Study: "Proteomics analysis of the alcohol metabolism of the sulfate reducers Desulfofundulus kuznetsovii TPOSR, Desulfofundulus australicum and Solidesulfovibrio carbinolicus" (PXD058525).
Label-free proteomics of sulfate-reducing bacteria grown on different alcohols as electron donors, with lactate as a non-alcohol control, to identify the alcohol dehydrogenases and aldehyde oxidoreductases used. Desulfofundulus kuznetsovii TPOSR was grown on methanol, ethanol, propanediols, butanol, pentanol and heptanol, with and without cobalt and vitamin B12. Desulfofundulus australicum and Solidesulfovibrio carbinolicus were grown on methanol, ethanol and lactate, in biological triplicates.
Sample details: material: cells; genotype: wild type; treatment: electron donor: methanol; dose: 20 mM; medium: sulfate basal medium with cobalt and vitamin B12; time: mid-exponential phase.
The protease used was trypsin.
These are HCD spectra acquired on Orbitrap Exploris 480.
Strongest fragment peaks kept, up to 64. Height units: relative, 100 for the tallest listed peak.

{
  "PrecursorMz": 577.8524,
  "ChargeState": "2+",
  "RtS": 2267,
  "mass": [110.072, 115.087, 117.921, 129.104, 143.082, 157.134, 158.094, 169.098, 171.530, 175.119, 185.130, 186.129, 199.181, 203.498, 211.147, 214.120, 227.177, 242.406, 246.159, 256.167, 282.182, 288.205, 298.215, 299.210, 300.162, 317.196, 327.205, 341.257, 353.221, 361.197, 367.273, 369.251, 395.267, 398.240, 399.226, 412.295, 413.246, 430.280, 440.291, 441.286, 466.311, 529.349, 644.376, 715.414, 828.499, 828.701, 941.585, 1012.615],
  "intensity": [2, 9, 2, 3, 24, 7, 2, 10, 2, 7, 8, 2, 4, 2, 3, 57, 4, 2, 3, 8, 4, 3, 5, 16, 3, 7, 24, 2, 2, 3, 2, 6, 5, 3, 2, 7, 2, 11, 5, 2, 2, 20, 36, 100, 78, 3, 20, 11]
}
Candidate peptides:
#1 AAALLADVLAAR - 0.99
PTMs: none
Elemental formula: C51H91N15O15
Cleavages seen: 10 of 11
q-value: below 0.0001
From protein: DNA polymerase I (polA, A0A4P6HPB9)
Residues the ladder does not order: none
Fragment matches: 115.087: a2, 143.082: b2, 157.134: internal AL-CO, 158.094: y1-NH3, 175.119: y1, 185.130: internal AL, 199.181: internal LL-CO, 214.120: b3, 227.177: internal LL, 246.159: y2, 256.167: internal AAL, 298.215: internal ALL, 299.210: a4, 317.196: y3, 327.205: b4, 369.251: internal AALL, 399.226: internal LADV, 412.295: a5, 430.280: y4, 440.291: b5, 529.349: y5, 644.376: y6, 715.414: y7, 828.499: y8, 941.585: y9, 1012.615: y10